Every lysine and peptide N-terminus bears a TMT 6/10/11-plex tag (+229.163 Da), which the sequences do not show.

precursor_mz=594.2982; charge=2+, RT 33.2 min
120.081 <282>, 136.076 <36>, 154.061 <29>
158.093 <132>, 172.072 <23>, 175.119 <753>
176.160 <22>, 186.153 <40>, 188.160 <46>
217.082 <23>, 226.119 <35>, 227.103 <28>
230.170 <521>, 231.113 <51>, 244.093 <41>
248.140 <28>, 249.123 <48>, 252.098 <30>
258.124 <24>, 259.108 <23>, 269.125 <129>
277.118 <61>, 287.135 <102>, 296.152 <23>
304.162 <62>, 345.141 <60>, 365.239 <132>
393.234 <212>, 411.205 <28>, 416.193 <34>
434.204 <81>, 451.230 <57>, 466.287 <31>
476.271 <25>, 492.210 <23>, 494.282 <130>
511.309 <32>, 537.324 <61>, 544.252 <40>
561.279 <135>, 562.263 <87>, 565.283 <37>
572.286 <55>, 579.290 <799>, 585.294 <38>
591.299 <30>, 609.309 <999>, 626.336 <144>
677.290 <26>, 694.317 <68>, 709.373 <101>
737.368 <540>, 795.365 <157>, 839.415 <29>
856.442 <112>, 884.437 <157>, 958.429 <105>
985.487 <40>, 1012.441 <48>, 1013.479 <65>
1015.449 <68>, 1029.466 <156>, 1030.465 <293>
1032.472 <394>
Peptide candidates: {"YTDQFER": "confident"}
Chemical formula: C50[13C]4H79N12[15N]O17; Calculated monoisotopic mass: 1186.5821 Da; Error: -0.2 ppm; Explained intensity: 75%; Backbone bonds with an ion: 6 of 6; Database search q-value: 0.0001; Organism: Drosophila melanogaster
Assigned peaks:
175.12 y1
304.16 y2
451.23 y3
579.29 y4
694.32 y5
795.37 y6
393.23 b1
494.28 b2
609.31 b3
737.37 b4
884.44 b5
1013.48 b6
158.09 y1-NH3
287.14 y2-NH3
434.20 y3-NH3
561.28 y4-H2O
562.26 y4-NH3
677.29 y5-NH3
476.27 b2-H2O
591.30 b3-H2O
365.24 a1
466.29 a2
709.37 a4
856.44 a5
985.49 a6
585.29 precursor-H2O²⁺
217.08 TD internal
244.09 DQ internal
249.12 FE-CO internal
259.11 FE-H2O internal
277.12 FE internal
345.14 TDQ internal
492.21 TDQF internal
120.08 imm(F)
136.08 imm(Y)
230.17 intact tag

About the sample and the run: Source organism: Drosophila melanogaster. Peptides were generated by digestion with trypsin. Instrument = Orbitrap Fusion; fragmentation = HCD.